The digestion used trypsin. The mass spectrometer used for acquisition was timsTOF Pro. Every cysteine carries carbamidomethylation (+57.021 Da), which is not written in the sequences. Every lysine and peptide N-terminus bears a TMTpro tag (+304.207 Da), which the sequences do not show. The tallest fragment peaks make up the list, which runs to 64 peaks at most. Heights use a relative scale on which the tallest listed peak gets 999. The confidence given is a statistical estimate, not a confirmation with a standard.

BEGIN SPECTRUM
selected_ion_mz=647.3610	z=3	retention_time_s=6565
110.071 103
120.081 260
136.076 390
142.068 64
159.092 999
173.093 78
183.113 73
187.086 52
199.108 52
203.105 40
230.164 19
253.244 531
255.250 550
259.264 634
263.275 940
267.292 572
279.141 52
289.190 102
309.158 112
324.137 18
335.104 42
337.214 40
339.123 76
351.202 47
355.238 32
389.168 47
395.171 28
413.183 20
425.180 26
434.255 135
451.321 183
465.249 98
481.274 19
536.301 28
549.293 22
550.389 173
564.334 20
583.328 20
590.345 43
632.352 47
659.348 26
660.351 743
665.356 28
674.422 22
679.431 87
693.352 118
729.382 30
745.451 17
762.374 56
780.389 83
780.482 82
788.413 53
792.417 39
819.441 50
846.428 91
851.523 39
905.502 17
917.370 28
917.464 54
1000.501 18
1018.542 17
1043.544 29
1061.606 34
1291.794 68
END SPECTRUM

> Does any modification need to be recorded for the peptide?
None.

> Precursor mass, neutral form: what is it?
Subtract 1.00728 from the m/z and multiply the result by 3: 1939.061 Da.

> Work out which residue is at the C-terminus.
Lysine (K).

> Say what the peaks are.
451.321 [y1]; 550.389 [y2]; 679.431 [y3]; 780.482 [y4]; 851.523 [y5]; 434.255 [b1]; 660.351 [b3]; 846.428 [b4]; 917.464 [b5]; 1000.501 [b6-H2O]; 632.352 [a3]; 395.171 [int(PEW-H2O)]; 413.183 [int(PEW)]; 159.092 [immonium W]

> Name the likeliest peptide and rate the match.
EPEWATAATEVK, probability 99%

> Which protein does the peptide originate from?
Protein disulfide-isomerase A6 (Pdia6, A0A8C2MCQ6), residues 202 to 213 (not unique: other genes encoding it, 1).

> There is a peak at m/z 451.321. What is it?
Ion y1 is the peak at m/z 451.321: the last residue (K), charge 1+.